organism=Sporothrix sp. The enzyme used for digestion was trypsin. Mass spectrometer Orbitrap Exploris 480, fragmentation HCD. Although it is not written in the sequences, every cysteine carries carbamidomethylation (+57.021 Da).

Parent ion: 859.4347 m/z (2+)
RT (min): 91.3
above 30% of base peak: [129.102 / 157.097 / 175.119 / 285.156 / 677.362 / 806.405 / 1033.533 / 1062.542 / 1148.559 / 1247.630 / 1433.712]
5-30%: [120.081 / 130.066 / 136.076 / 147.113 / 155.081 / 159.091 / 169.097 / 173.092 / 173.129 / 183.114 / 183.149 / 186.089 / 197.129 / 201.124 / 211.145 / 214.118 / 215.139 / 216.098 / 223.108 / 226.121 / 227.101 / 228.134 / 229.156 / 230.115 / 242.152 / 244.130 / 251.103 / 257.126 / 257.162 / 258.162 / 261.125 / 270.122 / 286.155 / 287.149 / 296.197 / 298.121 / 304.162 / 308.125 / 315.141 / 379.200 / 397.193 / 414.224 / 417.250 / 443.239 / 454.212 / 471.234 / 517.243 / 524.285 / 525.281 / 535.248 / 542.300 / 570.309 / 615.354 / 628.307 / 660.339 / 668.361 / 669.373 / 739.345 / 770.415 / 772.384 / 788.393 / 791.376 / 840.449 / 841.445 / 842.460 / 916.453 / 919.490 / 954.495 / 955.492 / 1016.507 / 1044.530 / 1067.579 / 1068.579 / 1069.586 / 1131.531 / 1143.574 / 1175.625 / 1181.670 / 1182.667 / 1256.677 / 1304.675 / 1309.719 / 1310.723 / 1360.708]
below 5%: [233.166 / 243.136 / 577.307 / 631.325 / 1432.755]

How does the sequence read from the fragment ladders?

The precursor ion at m/z 859.4347 carries charge 2+, so its neutral mass is 1716.855 Da.

With water plus a proton (19.018) as the starting point, the y ladder from the C-terminus reads:
y1 175.119: +156.101 = R
y2 304.162: +129.043 = E
y3 417.250: +113.088 = L/I
y5 677.362: +260.112 = possibly L/I + M(+15.99), or P + Y
y6 806.405: +129.043 = E
y7 919.490: +113.085 = L/I
y8 1033.533: +114.043 = N
y9 1148.559: +115.026 = D
y10 1247.630: +99.071 = V
y11 1433.712: +186.082 = W
Going from the last y ion to the whole peptide (MH+): 284.15 = possibly Q + R

From a start of one proton (1.007), the b ions read from the N-terminal end:
b 157.097: +156.090 = possibly R, or G + V
b 285.156: +128.059 = Q
b 471.234: +186.078 = W
b 570.309: +99.075 = V

Partial sequence: <gap 156.090>QWVDNLE<gap 260.112>LER. L is written for L/I.

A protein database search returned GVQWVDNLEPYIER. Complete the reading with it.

GV weighs 156.090, for the gap of 156.090.
PY weighs 260.116, for the gap of 260.112.
Peptide mass: 1716.847 Da (calculated).

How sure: near certain
Explained peaks: a2 at 129.102, Y immonium at 136.076, b2 at 157.097, W immonium at 159.091, y1 at 175.119, int. LE-CO at 215.139, int. EP at 227.101, int. VQ at 228.134, int. LE at 243.136, a3 at 257.162, int. WV-CO at 258.162, int. PY at 261.125, b3 at 285.156, int. WV at 286.155, y2 at 304.162, y3 at 417.250, a4 at 443.239, b4-NH3 at 454.212, b4 at 471.234, b5 at 570.309, y5-NH3 at 660.339, y5 at 677.362, y12-H2O^2+ at 772.384, y6-H2O at 788.393, y6 at 806.405, y7 at 919.490, y8-NH3 at 1016.507, y8 at 1033.533, y9-NH3 at 1131.531, y9 at 1148.559, y10 at 1247.630, y11 at 1433.712